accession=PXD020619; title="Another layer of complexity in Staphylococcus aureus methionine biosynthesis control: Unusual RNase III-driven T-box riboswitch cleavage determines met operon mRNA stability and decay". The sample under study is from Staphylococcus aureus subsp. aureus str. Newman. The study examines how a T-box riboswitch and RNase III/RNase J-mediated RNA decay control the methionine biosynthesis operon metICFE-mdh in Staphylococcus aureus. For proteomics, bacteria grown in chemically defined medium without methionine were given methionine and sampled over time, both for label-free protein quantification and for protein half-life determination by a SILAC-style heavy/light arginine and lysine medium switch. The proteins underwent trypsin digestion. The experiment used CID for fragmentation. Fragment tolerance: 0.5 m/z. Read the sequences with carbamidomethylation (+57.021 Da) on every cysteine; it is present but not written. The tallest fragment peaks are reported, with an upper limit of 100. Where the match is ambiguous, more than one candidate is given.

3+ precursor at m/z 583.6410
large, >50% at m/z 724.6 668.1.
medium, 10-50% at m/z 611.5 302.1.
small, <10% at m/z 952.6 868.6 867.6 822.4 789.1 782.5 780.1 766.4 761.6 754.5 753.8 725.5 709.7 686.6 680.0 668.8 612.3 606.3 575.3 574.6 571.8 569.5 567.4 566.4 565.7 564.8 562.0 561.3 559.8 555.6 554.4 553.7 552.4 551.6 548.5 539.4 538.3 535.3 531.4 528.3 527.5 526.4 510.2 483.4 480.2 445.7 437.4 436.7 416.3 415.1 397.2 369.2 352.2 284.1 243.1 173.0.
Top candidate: DGEIIDFSAGKGEAVLK [secure]
Modifications: none
Elemental formula: C77H125N19O27
Precursor mass error: +1.1 ppm
Backbone bonds with an ion: 6 of 16
Protein: Aminopeptidase PepS (pepS, A0A0H3K9D2)
Order not fixed by the main ion series: D1-G2, S8-K17
What each peak is: [(284.1, "b3-H2O"), (302.1, "b3"), (397.2, "b4-H2O"), (415.1, "b4"), (416.3, "b4 isotope"), (480.2, "y10++"), (483.4, "y14+++"), (510.2, "b5-H2O"), (528.3, "b5"), (553.7, "y11++"), (611.5, "y12++"), (668.1, "y13++"), (724.6, "y14++"), (789.1, "y15++")]